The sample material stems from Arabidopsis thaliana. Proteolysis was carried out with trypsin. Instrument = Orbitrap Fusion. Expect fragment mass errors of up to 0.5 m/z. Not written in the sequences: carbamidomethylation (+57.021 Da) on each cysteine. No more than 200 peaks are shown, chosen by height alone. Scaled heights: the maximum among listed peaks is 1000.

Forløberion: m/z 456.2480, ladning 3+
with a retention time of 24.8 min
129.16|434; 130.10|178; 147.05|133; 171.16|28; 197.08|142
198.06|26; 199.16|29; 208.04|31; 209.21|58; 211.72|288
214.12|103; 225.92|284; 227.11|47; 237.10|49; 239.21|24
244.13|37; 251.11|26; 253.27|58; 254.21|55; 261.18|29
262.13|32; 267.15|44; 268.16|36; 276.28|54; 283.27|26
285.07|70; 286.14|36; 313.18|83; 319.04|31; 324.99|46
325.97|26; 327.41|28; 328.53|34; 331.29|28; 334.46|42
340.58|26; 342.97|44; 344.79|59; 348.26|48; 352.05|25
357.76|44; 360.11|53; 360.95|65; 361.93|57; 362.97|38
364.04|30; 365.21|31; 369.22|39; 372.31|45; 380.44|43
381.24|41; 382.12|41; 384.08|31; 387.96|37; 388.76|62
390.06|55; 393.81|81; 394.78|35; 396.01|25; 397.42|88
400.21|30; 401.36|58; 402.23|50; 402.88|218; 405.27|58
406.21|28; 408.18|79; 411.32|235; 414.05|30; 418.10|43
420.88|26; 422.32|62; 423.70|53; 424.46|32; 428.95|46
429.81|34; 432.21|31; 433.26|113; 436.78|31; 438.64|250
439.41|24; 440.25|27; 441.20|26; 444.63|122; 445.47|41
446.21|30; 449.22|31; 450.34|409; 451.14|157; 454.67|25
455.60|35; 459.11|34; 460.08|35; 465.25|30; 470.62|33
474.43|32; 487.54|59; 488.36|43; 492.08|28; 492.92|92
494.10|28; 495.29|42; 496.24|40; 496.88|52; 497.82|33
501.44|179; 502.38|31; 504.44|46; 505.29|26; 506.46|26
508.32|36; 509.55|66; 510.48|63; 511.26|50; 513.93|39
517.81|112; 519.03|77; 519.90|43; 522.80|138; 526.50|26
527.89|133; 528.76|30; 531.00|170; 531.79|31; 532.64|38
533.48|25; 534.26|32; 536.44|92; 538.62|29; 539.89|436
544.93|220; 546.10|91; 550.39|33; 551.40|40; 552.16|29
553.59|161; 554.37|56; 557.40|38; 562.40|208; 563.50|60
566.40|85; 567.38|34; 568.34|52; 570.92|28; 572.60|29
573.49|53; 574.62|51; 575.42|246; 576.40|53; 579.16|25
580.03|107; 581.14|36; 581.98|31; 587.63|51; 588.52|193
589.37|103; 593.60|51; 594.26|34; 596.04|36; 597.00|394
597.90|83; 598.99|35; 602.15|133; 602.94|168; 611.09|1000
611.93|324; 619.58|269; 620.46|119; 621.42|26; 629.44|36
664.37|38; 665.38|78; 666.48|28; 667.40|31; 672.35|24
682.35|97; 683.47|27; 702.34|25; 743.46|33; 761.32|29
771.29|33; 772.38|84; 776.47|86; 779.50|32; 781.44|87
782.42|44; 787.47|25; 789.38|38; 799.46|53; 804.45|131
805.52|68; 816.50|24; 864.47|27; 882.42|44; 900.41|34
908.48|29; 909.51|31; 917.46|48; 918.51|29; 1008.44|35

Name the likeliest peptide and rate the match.
1. GRVHTNRPTSNK [secure, 99%]

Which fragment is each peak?
129.16 -> y1-18, 147.05 -> y1, 197.08 -> b2-17, 214.12 -> b2, 225.92 -> b4^2, 261.18 -> y2, 313.18 -> b3, 411.32 -> b7^2, 433.26 -> b4-17, 449.22 -> y4, 501.44 -> b9-18^2, 527.89 -> y9^2, 544.93 -> b10-18^2, 551.40 -> b5, 611.09 -> b11^2, 665.38 -> b6, 666.48 -> b6 13C, 702.34 -> y6, 917.46 -> y8